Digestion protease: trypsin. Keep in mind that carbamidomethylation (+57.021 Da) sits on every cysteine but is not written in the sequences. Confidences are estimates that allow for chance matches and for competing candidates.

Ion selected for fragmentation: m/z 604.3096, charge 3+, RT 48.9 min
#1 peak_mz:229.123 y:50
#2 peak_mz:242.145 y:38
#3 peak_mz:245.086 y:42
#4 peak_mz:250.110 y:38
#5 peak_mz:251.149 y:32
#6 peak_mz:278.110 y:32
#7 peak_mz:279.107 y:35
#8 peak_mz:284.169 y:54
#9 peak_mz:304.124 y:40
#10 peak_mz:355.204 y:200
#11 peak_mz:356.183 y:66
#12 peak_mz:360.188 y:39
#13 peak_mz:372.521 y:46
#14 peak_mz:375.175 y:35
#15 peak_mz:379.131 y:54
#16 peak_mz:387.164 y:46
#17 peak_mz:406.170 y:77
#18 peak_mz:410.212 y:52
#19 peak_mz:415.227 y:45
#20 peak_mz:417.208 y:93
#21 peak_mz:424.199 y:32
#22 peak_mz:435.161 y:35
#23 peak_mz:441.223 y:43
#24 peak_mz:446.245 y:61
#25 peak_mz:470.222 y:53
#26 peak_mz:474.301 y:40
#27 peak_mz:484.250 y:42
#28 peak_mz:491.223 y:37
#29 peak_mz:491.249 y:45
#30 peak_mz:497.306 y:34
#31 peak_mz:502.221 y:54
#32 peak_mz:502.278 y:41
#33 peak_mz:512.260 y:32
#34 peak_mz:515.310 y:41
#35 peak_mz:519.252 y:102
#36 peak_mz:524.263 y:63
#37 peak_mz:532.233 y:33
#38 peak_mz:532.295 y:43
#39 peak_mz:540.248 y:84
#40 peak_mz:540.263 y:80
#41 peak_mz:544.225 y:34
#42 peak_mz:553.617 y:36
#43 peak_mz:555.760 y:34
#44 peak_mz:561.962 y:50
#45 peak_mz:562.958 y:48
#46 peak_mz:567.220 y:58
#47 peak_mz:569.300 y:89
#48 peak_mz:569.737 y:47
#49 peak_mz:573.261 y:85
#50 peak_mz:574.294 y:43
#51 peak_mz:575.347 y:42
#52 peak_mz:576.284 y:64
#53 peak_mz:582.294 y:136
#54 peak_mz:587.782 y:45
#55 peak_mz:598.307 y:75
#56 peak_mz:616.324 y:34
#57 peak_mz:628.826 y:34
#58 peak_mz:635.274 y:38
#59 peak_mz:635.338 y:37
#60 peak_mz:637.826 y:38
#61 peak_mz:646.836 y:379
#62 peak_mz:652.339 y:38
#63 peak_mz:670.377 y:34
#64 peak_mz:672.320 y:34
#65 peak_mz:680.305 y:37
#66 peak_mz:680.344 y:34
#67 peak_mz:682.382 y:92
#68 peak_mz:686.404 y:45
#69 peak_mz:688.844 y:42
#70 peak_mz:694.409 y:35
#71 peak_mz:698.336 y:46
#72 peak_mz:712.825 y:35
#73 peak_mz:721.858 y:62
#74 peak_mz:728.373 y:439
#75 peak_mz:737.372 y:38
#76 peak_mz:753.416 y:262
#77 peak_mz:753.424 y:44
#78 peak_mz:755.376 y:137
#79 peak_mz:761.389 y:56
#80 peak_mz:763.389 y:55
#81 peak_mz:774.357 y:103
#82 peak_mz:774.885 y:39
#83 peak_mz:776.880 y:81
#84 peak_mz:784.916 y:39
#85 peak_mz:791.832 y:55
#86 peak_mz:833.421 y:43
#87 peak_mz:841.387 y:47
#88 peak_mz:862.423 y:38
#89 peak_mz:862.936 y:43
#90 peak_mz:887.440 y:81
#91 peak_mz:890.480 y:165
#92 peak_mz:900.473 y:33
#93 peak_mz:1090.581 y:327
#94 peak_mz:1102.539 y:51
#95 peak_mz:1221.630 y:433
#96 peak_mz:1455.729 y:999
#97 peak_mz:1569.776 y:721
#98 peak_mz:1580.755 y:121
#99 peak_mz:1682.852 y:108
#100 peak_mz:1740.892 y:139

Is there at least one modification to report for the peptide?
No, there is none to report.

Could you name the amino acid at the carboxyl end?
The residue is lysine (K).

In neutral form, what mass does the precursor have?
1809.907 Da, which is the difference m/z − 1.00728 multiplied by 3.

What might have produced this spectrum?
AGLNYAMSLHAIVDAHK
Est. probability: 99%

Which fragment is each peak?
284.169 is y2 +HK | 355.204 is y3 +A | 569.300 is y5 +VD | 682.382 is y6 +I | 753.424 is y7 +A | 890.480 is y8 +H | 502.278 is y9++ +L | 1090.581 is y10 +S | 1221.630 is y11 +M | 646.836 is y12++ +A | 1455.729 is y13 +Y | 728.373 is y13++ | 1569.776 is y14 +N | 1682.852 is y15 +L | 242.145 is b3 +AGL | 356.183 is b4 +N | 519.252 is b5 +Y | 637.826 is y12-H2O++ | 776.880 is y14-NH3++ | 833.421 is y15-NH3++ | 502.221 is b5-NH3 | 573.261 is b6-NH3 | 755.376 is b15-H2O++ | 598.307 is p-H2O+++ | 251.149 is internal LH | 278.110 is internal NY

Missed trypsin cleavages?
None present.

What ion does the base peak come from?
The signal at m/z 1455.729 corresponds to y13, namely the last 13 residues (YAMSLHAIVDAHK), charge 1+.

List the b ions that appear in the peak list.
b3, b4 and b5.

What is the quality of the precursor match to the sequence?
theoretical_mz=604.3138; error=-7.0 ppm.